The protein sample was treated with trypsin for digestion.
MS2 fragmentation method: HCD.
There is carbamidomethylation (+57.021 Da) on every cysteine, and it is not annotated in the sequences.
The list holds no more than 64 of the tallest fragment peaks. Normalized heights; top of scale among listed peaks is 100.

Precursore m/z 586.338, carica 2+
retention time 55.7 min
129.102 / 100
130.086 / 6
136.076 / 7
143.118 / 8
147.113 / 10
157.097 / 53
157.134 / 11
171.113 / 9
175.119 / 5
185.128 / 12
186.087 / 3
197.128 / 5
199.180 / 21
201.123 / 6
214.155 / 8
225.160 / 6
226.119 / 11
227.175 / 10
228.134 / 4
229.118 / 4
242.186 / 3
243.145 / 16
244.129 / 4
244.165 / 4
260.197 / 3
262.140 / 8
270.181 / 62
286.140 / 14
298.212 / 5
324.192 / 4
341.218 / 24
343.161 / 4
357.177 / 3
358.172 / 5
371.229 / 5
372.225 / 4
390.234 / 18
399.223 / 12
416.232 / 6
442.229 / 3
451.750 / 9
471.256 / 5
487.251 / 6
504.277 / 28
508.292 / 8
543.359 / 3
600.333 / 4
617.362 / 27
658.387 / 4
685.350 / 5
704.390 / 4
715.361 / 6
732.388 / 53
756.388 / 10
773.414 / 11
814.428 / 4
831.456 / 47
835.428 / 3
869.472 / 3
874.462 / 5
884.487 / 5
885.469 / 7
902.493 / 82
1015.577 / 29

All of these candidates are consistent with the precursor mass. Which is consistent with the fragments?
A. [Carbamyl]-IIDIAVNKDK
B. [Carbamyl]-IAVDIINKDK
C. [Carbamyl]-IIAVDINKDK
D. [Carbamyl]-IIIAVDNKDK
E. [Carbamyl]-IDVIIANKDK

[Carbamyl]-IIAVDINKDK, choice C.

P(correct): 0.99
Peaks accounted for: 129.102 is a1, 130.086 is y1-17, 143.118 is int AV-28, 147.113 is y1, 157.097 is b1, 157.134 is int IA-28, 171.113 is int AV, 185.128 is int IA, 201.123 is int DI-28, 228.134 is int IN, 229.118 is int DI, 242.186 is a2, 243.145 is int NK, 244.129 is y2-18, 262.140 is y2, 270.181 is b2, 286.140 is int AVD, 341.218 is b3, 343.161 is int DIN, 358.172 is int NKD, 372.225 is y3-18, 390.234 is y3, 399.223 is int IAVD, 416.232 is y7^2, 442.229 is int VDIN, 451.750 is y8^2, 471.256 is int DINK, 487.251 is y4-17, 504.277 is y4, 508.292 is y9^2, 600.333 is y5-17, 617.362 is y5, 715.361 is y6-17, 732.388 is y6, 814.428 is y7-17, 831.456 is y7, 884.487 is y8-18, 885.469 is y8-17, 902.493 is y8, 1015.577 is y9